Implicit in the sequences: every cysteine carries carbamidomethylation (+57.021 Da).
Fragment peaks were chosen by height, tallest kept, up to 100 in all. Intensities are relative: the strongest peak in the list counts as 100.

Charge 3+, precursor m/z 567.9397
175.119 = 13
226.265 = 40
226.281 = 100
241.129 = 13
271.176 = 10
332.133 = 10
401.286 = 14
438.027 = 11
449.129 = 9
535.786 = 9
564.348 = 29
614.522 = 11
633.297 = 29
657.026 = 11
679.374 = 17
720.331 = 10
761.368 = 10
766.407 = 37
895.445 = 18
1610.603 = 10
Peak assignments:
y1 175.119
y3 401.286
y4 564.348
y5 679.374
y6 766.407
y7 895.445
b5 633.297
b6 720.331
y2-NH3 271.176
b2-NH3 241.129
Likeliest peptide: TRPYDSSESDYLIR
Conf.: secure
Other contenders: none in contention
Modified residues: none
Molecular formula: C73H112N20O27
Theoretical neutral mass: 1700.8006 Da
Matched intensity: 46%
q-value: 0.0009
Protein: Small ribosomal subunit protein uS4c (rps4, P48270)
Organism: Chlamydomonas reinhardtii

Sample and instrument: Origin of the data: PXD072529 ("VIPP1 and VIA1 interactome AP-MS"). The study covers Synechocystis sp. PCC 6803 and Chlamydomonas reinhardtii. The sample: extract: co-immunoprecipitation eluate, in-gel trypsin digest. Peptides were generated by digestion with trypsin. Fragmentation method: HCD.